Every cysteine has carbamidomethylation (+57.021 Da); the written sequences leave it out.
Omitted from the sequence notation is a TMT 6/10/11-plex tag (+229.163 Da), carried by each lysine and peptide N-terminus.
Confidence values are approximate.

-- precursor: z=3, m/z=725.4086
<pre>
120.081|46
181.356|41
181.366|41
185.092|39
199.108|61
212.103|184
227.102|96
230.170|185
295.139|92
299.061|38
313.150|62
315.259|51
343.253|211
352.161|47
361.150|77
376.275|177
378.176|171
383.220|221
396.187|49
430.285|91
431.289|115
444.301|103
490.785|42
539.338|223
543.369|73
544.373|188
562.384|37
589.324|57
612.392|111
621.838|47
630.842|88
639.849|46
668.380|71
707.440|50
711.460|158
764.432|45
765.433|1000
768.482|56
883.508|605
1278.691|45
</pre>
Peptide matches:
1) LTPAVGDPNTTIPEYK: 99%
Elemental formula: C93[13C]8H162N20[15N]2O30 | Theoretical neutral mass: 2173.2036 Da | Precursor error: +0.2 ppm | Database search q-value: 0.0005 | Neutral mass: 2173.204 Da | Order not fixed by the main ion series: P3-A4, P8-I12
Peak identities: y_1 at 376.275; y_2 at 539.338; y_3 at 668.380; y_4 at 765.433; y_4 2+ at 383.220; b_1 at 343.253; b_2 at 444.301; b_4 at 612.392; b_5 at 711.460; b_6 at 768.482; b_7 at 883.508; b_11-H2O at 1278.691; a_1 at 315.259; internal-TP at 199.108; internal-PN at 212.103; internal-PE at 227.102; internal-PNT-H2O at 295.139; internal-PNT at 313.150; intact tag at 230.170

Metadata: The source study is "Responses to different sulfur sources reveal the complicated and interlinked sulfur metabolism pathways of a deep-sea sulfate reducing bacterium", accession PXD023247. Sample organism: Oceanidesulfovibrio marinus. The sample: run type: fraction series; strain: CS1; material: cells. Proteins were subjected to digestion with trypsin. Tandem mass spectra were obtained on Q Exactive Plus by means of HCD fragmentation.